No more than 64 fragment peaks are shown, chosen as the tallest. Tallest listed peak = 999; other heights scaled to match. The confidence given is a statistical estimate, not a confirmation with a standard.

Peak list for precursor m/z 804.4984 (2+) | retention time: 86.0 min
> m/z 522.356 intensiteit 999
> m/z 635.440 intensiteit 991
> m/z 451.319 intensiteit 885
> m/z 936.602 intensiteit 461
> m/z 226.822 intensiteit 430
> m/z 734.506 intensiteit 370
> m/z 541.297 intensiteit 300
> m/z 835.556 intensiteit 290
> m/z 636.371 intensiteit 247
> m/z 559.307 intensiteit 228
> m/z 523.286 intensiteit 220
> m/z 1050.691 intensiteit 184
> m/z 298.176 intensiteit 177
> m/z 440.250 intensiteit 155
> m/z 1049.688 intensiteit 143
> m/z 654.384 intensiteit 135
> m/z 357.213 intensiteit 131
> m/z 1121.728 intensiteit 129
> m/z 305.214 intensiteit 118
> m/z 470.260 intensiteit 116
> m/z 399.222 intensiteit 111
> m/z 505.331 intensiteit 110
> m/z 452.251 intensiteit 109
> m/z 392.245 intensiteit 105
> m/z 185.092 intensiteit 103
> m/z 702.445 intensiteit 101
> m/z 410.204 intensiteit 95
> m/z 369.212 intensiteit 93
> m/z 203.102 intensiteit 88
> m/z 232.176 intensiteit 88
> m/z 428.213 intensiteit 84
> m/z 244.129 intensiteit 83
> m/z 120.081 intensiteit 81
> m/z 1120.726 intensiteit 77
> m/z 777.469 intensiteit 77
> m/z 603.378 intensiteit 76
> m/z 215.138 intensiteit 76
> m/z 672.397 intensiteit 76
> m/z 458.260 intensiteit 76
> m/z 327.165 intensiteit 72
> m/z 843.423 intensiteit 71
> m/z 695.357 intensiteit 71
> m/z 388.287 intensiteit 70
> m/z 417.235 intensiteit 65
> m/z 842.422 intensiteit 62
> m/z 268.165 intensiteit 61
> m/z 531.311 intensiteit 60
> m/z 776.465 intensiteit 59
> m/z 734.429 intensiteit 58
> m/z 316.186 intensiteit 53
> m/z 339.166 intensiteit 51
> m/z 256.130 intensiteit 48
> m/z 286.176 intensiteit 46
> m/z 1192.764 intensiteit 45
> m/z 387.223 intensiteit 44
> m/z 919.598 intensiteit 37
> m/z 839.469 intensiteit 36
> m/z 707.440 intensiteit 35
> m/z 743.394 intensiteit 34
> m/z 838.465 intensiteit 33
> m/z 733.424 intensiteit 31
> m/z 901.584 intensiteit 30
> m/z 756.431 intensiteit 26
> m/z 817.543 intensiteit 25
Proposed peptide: TTLTAAITTVLAK(tmtpro) (very high, 99%)
Elemental formula: C66[13C]7H131N15[15N]2O22
Precursor error: -0.5 ppm
Matched intensity: 69%
Observed mass: 1606.982 Da
Matched peaks: 185.092 is b2-H2O, 203.102 is b2, 215.138 is internal TL, 244.129 is internal TAA, 268.165 is internal LTA-H2O, 286.176 is internal LTA, 298.176 is b3-H2O, 305.214 is tag ion, 316.186 is b3, 357.213 is internal LTAA, 387.223 is internal TLTA, 399.222 is b4-H2O, 417.235 is b4, 451.319 is y1, 470.260 is b5-H2O, 505.331 is y2-NH3, 522.356 is y2, 531.311 is a6, 541.297 is b6-H2O, 559.307 is b6, 635.440 is y3, 654.384 is b7-H2O, 672.397 is b7, 734.506 is y4, 817.543 is y5-H2O, 835.556 is y5, 936.602 is y6, 1049.688 is y7, 1050.691 is y7 13C, 1120.726 is y8

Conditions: Digestion: trypsin. The measurements were made on Orbitrap Fusion Lumos.